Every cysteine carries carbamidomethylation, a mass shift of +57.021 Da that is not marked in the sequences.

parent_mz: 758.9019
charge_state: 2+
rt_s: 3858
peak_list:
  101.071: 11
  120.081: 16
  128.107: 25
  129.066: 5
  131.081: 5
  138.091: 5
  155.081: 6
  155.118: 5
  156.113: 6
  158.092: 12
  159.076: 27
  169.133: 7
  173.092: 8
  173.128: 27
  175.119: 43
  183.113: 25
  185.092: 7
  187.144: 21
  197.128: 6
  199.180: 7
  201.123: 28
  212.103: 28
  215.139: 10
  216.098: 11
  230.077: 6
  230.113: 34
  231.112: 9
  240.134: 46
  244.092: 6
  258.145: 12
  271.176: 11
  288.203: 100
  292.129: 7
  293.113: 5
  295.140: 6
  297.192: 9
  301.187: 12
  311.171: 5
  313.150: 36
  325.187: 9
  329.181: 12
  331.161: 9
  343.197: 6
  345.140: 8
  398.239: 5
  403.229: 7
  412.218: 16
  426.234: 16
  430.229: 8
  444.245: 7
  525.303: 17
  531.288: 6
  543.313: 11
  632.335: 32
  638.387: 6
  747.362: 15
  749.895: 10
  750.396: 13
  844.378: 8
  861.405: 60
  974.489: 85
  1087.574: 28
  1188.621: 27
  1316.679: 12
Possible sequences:
1. VTGATIINDTQDLR | 99%
Modified residues: none
Chemical formula: C63H109N19O24
Calculated mass: 1515.7893 Da
Mass error: -0.0 ppm
Cleavages seen: 12 of 13
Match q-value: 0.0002
From protein: T-complex protein 1 subunit gamma (bma-cct-3, A0A0K0IYP4)
Position in protein: 330-343
Neutral mass: 1515.789 Da
Stretches of unproven order: V1-T2
Fragment annotation:
* 101.07 = imm(Q)
* 129.07 = int. GA
* 131.08 = int. TG-CO
* 155.08 = int. AT-H2O
* 158.09 = y1-NH3
* 159.08 = int. TG
* 173.09 = int. AT
* 173.13 = a2
* 175.12 = y1
* 183.11 = b2-H2O
* 187.14 = int. TI-CO
* 197.13 = int. TI-H2O
* 201.12 = b2
* 212.10 = int. TQ-H2O
* 215.14 = int. TI
* 216.10 = int. QD-CO
* 230.08 = int. ND
* 230.11 = int. TQ
* 240.13 = b3-H2O
* 244.09 = int. QD
* 258.15 = b3
* 271.18 = y2-NH3
* 288.20 = y2
* 301.19 = a4
* 311.17 = b4-H2O
* 329.18 = b4
* 331.16 = int. TGAT
* 343.20 = int. GATI
* 345.14 = int. DTQ
* 403.23 = y3
* 412.22 = b5-H2O
* 430.23 = b5
* 525.30 = b6-H2O
* 531.29 = y4
* 543.31 = b6
* 632.34 = y5
* 638.39 = b7-H2O
* 747.36 = y6
* 749.90 = prec-H2O++
* 750.40 = prec-H2O++ M+1
* 844.38 = y7-NH3
* 861.41 = y7
* 974.49 = y8
* 1087.57 = y9
* 1188.62 = y10
* 1316.68 = y12

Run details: This one is from Brugia malayi. Experimental condition: material: microfilariae; time: microfilariae; treatment: PNGase F deglycosylation in 18O water; extract: total tryptic peptides (no enrichment). The digestion used trypsin. Instrument used: Q Exactive. Fragmentation used: HCD.